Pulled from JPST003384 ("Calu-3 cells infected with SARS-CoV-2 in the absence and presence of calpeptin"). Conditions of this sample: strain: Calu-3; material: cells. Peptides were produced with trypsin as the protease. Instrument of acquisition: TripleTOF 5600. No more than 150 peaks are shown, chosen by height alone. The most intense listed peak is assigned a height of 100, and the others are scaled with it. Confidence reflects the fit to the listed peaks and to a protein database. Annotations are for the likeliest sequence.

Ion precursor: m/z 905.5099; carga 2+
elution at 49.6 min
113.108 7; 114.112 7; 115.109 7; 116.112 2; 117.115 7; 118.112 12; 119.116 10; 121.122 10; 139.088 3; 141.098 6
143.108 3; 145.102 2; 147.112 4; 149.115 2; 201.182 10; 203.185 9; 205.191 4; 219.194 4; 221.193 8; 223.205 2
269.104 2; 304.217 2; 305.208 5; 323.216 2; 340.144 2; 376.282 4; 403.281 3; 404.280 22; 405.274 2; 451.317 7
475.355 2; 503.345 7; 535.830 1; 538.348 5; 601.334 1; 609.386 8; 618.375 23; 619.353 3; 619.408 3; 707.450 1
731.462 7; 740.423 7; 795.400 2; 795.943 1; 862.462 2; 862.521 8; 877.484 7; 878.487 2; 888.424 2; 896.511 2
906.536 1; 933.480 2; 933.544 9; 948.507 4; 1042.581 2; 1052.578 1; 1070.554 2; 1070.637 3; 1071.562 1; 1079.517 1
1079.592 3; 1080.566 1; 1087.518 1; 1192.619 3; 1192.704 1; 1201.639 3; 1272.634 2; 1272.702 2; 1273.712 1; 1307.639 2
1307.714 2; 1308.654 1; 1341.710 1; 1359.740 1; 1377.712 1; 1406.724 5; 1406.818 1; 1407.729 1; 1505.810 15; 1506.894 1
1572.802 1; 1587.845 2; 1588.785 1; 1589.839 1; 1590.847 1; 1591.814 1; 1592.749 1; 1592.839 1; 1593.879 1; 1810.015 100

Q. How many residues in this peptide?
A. The peptide has 11 residues.

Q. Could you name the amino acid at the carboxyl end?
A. K, that is, lysine.

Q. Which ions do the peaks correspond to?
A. [(451.317, "y1"), (538.348, "y2"), (609.386, "y3"), (740.423, "y4"), (877.484, "y5"), (948.507, "y6"), (1406.724, "y10"), (404.280, "b1"), (503.345, "b2"), (618.375, "b3"), (731.462, "b4"), (933.544, "b6"), (1201.639, "b8"), (1052.578, "b7-H2O"), (1341.710, "b10-H2O"), (376.282, "a1"), (475.355, "a2"), (896.511, "p-H2O++"), (1810.015, "p"), (340.144, "internal-MAH"), (113.108, "reporter"), (114.112, "reporter"), (115.109, "reporter"), (116.112, "reporter"), (117.115, "reporter"), (118.112, "reporter"), (119.116, "reporter"), (121.122, "reporter"), (878.487, "y5 isotope"), (1407.729, "y10 isotope")]

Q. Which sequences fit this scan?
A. {"[iTRAQ8plex]-VVDLMAHMASK[iTRAQ8plex]": 0.99}

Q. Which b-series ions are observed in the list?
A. b1, b2, b3, b4, b6 and b8.

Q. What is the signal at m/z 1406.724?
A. The peak at m/z 1406.724 comes from y10, that is, the last 10 residues (VDLMAHMASK), charge 1+.